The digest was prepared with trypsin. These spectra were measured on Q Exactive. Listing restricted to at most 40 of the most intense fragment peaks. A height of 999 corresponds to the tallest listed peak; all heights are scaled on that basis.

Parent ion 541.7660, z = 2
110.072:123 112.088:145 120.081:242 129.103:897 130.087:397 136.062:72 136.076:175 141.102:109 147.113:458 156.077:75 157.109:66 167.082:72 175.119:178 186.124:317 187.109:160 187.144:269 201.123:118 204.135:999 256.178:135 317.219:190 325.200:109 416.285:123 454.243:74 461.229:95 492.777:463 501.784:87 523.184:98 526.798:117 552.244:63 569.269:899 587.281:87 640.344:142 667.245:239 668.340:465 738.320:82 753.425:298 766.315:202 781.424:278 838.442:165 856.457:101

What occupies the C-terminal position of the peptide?
Lysine, written K.

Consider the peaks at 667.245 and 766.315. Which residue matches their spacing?
The interval measures 99.070 and matches valine (V), residue mass 99.068.

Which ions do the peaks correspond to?
147.113 -> y1+; 204.135 -> y2+; 317.219 -> y3+; 416.285 -> y4+; 256.178 -> b2+; 667.245 -> b5+; 766.315 -> b6+; 129.103 -> y1-H2O+; 130.087 -> y1-NH3+; 186.124 -> y2-H2O+; 187.109 -> y2-NH3+; 325.200 -> b3-H3PO4+; 454.243 -> b4-H3PO4+; 569.269 -> b5-H3PO4+; 668.340 -> b6-H3PO4+; 781.424 -> b7-H3PO4+; 838.442 -> b8-H3PO4+; 738.320 -> a6+; 492.777 -> parent-H3PO4++; 112.088 -> immonium R-NH3

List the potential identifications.
RVS[Phospho]EDVLGK
P(correct): 99%

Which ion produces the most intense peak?
m/z 204.135 is y2+: the last 2 residues (GK), charge 1+.